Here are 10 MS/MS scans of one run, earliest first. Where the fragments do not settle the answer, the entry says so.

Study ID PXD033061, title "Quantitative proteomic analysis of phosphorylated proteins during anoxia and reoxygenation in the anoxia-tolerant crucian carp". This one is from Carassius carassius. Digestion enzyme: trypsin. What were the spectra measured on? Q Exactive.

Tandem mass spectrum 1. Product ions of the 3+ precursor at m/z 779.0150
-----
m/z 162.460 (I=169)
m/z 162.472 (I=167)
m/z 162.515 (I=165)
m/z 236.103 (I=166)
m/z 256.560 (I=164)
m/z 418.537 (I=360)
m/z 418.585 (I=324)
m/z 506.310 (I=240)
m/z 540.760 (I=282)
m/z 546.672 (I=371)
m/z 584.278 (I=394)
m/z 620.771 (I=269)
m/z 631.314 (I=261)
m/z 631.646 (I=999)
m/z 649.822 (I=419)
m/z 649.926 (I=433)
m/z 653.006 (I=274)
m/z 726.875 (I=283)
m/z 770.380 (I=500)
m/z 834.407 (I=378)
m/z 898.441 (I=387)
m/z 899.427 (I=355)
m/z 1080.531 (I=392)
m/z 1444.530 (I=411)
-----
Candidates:
#1 TSSS[+79.9663]PQQSLTASPQSHSGTPNR | 0.35
#2 TS[+79.9663]SSPQQSLTASPQSHSGTPNR | 0.20
#3 T[+79.9663]SSSPQQSLTASPQSHSGTPNR | 0.15
#4 TSS[+79.9663]SPQQSLTASPQSHSGTPNR | 0.15
What each peak is for the leading candidate:
ion	m/z
y15^2	770.380
y11^2	584.278
y10	1080.531
y17^2	898.441
y16^2	834.407
y14^2	726.875
y10^2	540.760
y6	631.314

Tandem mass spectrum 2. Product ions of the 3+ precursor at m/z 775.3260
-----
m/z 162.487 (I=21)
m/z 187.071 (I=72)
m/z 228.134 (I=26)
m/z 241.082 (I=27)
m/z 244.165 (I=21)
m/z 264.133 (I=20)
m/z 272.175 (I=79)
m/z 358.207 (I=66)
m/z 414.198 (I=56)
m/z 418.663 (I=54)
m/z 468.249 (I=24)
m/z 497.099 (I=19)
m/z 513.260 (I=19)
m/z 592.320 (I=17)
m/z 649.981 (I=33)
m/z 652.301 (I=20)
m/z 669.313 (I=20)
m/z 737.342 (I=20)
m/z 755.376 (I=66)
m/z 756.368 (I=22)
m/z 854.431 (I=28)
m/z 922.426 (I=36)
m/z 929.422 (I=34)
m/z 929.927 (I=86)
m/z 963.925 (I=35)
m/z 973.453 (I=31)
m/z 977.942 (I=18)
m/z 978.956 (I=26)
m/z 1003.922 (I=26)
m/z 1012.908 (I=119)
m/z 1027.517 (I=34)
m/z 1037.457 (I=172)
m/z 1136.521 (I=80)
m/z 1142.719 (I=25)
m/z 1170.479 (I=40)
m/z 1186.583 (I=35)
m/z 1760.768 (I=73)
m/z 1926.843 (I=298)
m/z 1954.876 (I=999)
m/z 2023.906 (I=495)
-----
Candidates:
#1 DSS[+79.9663]PPASHTEEDHVYSFPNK | 0.65
#2 DS[+79.9663]SPPASHTEEDHVYSFPNK | 0.25
What each peak is for the leading candidate:
ion	m/z
y17	1954.876
y18-98	2023.906
y15	1760.768
y6	755.376
y3	358.207
y16^2	929.422
y7	854.431
y17^3	652.301
y17^2	977.942
y5	592.320

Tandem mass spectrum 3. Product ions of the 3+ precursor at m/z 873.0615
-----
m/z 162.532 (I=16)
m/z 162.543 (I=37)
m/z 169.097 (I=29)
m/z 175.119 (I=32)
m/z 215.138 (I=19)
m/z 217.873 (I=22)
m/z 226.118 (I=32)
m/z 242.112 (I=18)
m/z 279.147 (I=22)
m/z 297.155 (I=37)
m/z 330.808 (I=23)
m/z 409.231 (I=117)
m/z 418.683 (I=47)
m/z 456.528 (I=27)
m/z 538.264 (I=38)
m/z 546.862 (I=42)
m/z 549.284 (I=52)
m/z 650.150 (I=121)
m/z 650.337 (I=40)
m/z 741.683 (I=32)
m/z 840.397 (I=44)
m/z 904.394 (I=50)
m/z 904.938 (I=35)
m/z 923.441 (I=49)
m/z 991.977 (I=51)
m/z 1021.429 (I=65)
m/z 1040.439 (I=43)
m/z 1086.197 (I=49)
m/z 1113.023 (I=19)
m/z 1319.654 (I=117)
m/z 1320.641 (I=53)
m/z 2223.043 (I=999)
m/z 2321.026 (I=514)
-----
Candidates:
#1 APQPGSPNYC[+57.0215]KPDALAMATAS[+79.9663]PHR | 0.85
#2 something unlisted | 0.15
Modifications: carbamidomethylation on C10 and phosphorylation on S21 | Molecular formula: C108H170N33O37PS2 | Monoisotopic mass: 2616.1614 Da
What each peak is:
ion	m/z
y21-98	2223.043
y21	2321.026
y13-98	1319.654
y3	409.231
y9	1021.429
p-98^3	840.397
y6-98	650.337
b6	538.264
b3	297.155
int PQ	226.118
y1	175.119
b2	169.097
b3-18	279.147
int PGS	242.112

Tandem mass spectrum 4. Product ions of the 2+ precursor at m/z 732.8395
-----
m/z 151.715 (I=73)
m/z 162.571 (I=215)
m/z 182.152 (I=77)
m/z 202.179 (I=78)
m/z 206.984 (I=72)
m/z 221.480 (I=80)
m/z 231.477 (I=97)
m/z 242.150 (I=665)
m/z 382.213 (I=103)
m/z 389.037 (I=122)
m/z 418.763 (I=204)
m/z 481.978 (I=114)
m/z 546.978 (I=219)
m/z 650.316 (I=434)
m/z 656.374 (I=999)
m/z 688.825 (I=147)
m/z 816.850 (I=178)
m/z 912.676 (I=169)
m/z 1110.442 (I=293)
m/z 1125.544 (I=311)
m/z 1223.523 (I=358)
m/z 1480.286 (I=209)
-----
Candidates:
#1 IQLDGDS[+79.9663]PPSVTR | 0.90
Modifications: phosphorylation on S7 | Molecular formula: C58H98N17O25P | Monoisotopic mass: 1463.6657 Da
What each peak is:
ion	m/z
y6	656.374
b2	242.150
y11	1223.523
y11-98	1125.544
y10	1110.442

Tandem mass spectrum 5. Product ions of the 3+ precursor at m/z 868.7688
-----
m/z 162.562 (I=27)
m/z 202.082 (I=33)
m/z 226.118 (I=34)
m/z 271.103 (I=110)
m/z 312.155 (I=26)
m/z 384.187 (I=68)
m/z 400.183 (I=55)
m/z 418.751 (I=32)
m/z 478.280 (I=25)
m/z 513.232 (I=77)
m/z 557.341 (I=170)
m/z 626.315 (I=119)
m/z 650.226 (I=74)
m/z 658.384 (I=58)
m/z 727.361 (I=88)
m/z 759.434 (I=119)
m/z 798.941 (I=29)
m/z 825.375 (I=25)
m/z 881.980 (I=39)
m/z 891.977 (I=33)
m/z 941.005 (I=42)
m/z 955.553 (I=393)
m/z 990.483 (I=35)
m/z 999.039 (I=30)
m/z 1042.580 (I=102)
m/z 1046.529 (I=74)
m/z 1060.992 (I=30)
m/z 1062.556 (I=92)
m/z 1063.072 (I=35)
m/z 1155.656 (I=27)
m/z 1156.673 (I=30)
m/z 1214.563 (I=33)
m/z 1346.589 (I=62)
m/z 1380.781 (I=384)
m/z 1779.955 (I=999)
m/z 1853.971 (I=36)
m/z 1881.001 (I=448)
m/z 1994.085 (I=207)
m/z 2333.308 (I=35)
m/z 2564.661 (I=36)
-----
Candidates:
#1 SNS[+79.9663]LELTPSNTPQLSPVTTPANKK | 0.90
#2 S[+79.9663]NSLELTPSNTPQLSPVTTPANKK | 0.05
Modifications: phosphorylation on S3 | Molecular formula: C108H183N30O42P | Monoisotopic mass: 2603.2844 Da
What each peak is for the leading candidate:
ion	m/z
y17	1779.955
y18	1881.001
y9	955.553
y13	1380.781
y19	1994.085
y5	557.341
b6-98	626.315
y7	759.434
b3-98	271.103
y10	1042.580
b7-98	727.361
b5-98	513.232
b4-98	384.187
y6	658.384
int TPSN	400.183
y18^2	941.005
int PQ	226.118
b2	202.082
y9^2	478.280

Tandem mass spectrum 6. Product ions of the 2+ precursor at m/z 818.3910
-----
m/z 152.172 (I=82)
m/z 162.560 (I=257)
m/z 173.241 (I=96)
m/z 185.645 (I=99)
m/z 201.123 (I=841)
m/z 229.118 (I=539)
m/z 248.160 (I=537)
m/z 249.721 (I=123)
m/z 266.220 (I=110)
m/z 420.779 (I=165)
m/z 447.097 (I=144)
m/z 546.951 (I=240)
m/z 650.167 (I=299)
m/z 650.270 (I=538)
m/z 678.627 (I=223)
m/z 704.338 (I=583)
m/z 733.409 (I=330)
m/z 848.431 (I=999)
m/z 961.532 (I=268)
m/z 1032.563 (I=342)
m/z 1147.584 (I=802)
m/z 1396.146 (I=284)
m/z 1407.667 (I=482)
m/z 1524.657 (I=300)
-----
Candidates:
#1 DIMEDAIDEKLDTK | 0.99
Modifications: none | Molecular formula: C68H114N16O28S | Monoisotopic mass: 1634.7709 Da
What each peak is:
ion	m/z
y7	848.431
a2	201.123
y10	1147.584
y12^2	704.338
b2	229.118
y2	248.160
y12	1407.667
y9	1032.563
y6	733.409

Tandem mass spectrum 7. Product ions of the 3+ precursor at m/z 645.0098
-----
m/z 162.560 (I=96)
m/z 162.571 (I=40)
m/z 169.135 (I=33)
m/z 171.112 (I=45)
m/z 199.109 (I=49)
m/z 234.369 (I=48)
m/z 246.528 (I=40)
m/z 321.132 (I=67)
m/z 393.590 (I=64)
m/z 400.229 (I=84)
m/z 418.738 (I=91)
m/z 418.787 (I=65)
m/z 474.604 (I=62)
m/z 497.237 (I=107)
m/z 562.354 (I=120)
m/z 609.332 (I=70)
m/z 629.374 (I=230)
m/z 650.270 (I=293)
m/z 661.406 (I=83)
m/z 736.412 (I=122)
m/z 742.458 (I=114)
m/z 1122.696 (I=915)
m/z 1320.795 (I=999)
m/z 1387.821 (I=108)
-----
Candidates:
#1 S[+79.9663]GSTSLPTPVALITKPQR | 0.30
#2 SGS[+79.9663]TSLPTPVALITKPQR | 0.25
#3 SGST[+79.9663]SLPTPVALITKPQR | 0.15
#4 SGSTS[+79.9663]LPTPVALITKPQR | 0.15
What each peak is for the leading candidate:
ion	m/z
y12	1320.795
y10	1122.696
y5	629.374
y6	742.458
y3	400.229
int PT	199.109
int VA	171.112

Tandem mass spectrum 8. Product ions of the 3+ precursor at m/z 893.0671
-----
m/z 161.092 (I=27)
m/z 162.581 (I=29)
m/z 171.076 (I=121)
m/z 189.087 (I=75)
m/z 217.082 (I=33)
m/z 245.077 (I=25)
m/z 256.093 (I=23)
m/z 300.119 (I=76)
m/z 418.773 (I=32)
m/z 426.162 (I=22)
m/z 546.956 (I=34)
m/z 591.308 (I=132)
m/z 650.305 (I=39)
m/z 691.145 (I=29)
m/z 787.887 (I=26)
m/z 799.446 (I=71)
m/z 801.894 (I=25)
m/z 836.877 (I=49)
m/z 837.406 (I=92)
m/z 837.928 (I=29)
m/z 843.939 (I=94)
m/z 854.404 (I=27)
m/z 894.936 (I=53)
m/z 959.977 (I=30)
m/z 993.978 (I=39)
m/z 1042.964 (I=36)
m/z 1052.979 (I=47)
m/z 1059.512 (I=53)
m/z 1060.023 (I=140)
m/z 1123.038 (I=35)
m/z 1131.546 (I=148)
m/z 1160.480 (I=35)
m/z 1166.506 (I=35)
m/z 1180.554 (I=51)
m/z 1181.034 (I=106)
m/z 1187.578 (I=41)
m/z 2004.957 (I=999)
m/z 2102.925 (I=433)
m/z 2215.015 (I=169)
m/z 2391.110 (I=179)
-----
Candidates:
#1 STEGSISEDVFTESELS[+79.9663]PIREER | 0.70
#2 STEGSISEDVFTES[+79.9663]ELSPIREER | 0.15
#3 STEGSISEDVFT[+79.9663]ESELSPIREER | 0.10
What each peak is for the leading candidate:
ion	m/z
y17-98	2004.957
y17	2102.925
y21-98	2391.110
y20-98^2	1131.546
b2-18	171.076
b3-18	300.119
b2	189.087
y6	799.446
y15-98^2	894.936
y18-98^2	1059.512
y20^2	1180.554
y13^2	836.877
y17-18^2	1042.964
int SE	217.082
a2	161.092
y13-98^2	787.887
int ED	245.077

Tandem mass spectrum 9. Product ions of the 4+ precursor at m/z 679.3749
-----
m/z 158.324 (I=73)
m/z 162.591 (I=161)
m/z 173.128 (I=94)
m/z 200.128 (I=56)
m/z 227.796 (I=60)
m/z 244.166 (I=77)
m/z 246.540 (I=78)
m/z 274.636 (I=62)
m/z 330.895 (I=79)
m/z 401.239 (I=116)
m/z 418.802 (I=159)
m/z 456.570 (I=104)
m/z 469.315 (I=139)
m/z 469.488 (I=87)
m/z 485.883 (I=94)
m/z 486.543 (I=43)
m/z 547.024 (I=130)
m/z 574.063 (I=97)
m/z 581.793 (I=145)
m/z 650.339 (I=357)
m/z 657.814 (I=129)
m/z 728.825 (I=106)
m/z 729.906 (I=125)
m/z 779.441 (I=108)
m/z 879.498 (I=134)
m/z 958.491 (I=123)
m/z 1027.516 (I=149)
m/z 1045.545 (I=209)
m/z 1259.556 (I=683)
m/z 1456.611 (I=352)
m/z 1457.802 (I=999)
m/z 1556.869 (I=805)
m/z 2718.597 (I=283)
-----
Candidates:
#1 KPASFLGEGASLVDLDSLMSVKPKPK | 0.60
#2 something unlisted | 0.40
What each peak is:
ion	m/z
y13	1457.802
y14	1556.869
b11	1045.545
b11-18	1027.516
y4	469.315
b10	958.491
y2	244.166

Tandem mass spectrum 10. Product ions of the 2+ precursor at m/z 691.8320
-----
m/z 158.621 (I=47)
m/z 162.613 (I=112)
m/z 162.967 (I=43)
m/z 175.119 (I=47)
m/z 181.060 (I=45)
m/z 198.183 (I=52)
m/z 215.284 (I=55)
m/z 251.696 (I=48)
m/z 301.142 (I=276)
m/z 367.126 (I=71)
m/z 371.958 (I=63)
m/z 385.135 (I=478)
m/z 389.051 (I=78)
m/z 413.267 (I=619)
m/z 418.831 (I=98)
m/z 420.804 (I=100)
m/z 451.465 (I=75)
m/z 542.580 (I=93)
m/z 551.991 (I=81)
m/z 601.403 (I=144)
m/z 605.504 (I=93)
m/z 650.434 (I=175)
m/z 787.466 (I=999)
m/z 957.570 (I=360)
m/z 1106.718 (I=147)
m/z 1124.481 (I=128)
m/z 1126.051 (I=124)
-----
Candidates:
#1 [+42.0106]-S[+79.9663]SEGLGETLVIR | 0.65
#2 [+42.0106]-SS[+79.9663]EGLGETLVIR | 0.20
What each peak is for the leading candidate:
ion	m/z
y7	787.466
b4-98	385.135
y9	957.570
y5	601.403
y1	175.119